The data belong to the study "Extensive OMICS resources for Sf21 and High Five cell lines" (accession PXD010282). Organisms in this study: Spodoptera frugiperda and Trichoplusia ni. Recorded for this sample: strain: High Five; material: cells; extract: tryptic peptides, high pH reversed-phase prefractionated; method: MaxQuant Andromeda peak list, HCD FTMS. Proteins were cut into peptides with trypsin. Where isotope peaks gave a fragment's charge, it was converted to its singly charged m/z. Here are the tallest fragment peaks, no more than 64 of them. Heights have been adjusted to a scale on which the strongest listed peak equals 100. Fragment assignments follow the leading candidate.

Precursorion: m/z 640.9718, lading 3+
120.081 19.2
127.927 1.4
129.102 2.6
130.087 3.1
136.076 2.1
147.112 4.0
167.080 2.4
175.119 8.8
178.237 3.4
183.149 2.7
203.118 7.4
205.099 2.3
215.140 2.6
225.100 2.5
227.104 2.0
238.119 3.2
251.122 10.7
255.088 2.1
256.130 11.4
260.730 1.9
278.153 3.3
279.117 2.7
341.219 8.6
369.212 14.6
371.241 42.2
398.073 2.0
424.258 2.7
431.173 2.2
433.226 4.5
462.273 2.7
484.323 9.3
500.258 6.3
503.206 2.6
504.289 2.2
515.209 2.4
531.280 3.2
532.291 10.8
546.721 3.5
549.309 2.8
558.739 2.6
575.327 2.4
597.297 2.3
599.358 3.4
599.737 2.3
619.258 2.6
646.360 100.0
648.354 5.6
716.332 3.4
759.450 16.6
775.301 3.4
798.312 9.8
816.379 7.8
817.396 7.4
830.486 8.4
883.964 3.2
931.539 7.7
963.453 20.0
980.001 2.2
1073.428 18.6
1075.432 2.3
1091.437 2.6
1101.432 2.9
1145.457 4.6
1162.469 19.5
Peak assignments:
  646.36 y6
  1162.47 b10
  120.08 F immonium
  1073.43 b9-H2O
  759.45 y7
  369.21 int ALPS
  256.13 int PSA
  251.12 a2
  830.49 y8
  931.54 y9
  500.26 int PSALM
  1145.46 b10-NH3
  147.11 y1
  775.30 b6
  278.15 y2
  238.12 int PSA-H2O
  130.09 y1-NH3
  549.31 y5
  279.12 b2
  462.27 y4
  1091.44 b9
  129.10 y1-H2O
Peptide call: FMDHPM[+15.9949]SQTALPSALMK
Probability correct: 0.95
Other contenders: FM[+15.9949]DHPMSQTALPSALMK [0.05]
Too few site-determining ions to place the modification firmly.
PTMs: oxidation on M6; Molecular formula: C83H133N21O25S3; Precursor mass error: -0.4 ppm; Bonds covered: 10 of 16; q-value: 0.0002